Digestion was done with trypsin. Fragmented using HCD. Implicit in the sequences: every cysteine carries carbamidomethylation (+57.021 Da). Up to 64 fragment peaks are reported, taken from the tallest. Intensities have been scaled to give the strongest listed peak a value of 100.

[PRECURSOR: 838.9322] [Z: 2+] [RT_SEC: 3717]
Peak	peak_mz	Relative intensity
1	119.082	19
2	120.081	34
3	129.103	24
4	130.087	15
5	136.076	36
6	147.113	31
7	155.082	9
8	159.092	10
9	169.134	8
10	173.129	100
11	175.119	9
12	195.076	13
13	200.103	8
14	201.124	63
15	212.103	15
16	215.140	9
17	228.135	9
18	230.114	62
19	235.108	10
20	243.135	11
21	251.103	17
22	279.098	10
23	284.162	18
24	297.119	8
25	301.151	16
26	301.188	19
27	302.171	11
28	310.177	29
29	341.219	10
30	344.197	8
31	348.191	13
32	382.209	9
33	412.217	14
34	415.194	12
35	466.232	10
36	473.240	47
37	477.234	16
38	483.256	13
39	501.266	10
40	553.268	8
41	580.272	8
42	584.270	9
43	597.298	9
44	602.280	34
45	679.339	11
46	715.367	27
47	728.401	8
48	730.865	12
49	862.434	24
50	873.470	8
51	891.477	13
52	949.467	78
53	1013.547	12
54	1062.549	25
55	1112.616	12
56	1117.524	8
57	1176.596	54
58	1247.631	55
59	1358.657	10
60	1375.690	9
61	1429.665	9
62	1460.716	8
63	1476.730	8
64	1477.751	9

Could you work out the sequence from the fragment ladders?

Precursor m/z 838.9322, charge 2+, neutral mass 1675.850 Da.

y-ion ladder, read starting at the C-terminus, from H2O plus a proton (19.018):
y1 147.113: +128.095 = K
y2 310.177: +163.064 = Y
y3 473.240: +163.063 = Y
y4 602.280: +129.040 = E
y5 715.367: +113.087 = L/I
y6 862.434: +147.067 = F
y7 949.467: +87.033 = S
y8 1062.549: +113.082 = L/I
y9 1176.596: +114.047 = N
y10 1247.631: +71.035 = A
y11 1375.690: +128.059 = Q
y12 1476.730: +101.040 = T
From the last y ion to the whole peptide (MH+): 200.13 = a gap, perhaps L/I + S, or T + V

b ions read from the N-terminal end; the starting point is a proton (1.007):
b2 201.124: +200.117 = a gap, perhaps L/I + S, or T + V
b3 302.171: +101.047 = T
b5 501.266: +199.095 = a gap, perhaps A + Q
b7 728.401: +227.135 = a gap, perhaps A + R, or L/I + N, or Q + V

Partial sequence: [200.117 Da]TQANLSFLEYYK. L is written for L/I.

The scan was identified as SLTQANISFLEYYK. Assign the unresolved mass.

- SL: calculated 200.116, observed 200.117
Peptide mass: 1675.846 Da (calculated).

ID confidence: high, 99%
What each peak is: 147.113 = y1, 310.177 = y2, 473.240 = y3, 602.280 = y4, 715.367 = y5, 862.434 = y6, 949.467 = y7, 1062.549 = y8, 1176.596 = y9, 1247.631 = y10, 1375.690 = y11, 1476.730 = y12, 201.124 = b2, 302.171 = b3, 501.266 = b5, 728.401 = b7, 129.103 = y1-H2O, 130.087 = y1-NH3, 584.270 = y4-H2O, 466.232 = y7-H2O^2+, 1358.657 = y11-NH3, 679.339 = y11-H2O^2+, 284.162 = b3-H2O, 412.217 = b4-H2O, 483.256 = b5-H2O, 597.298 = b6-H2O, 173.129 = a2, 200.103 = int(QA), 212.103 = int(TQ-H2O), 215.140 = int(LT), 228.135 = int(NI), 230.114 = int(TQ), 235.108 = int(SF), 243.135 = int(LE), 301.151 = int(TQA), 348.191 = int(ISF), 415.194 = int(TQAN), 477.234 = int(SFLE), 553.268 = int(FLEY), 120.081 = imm(F), 136.076 = imm(Y)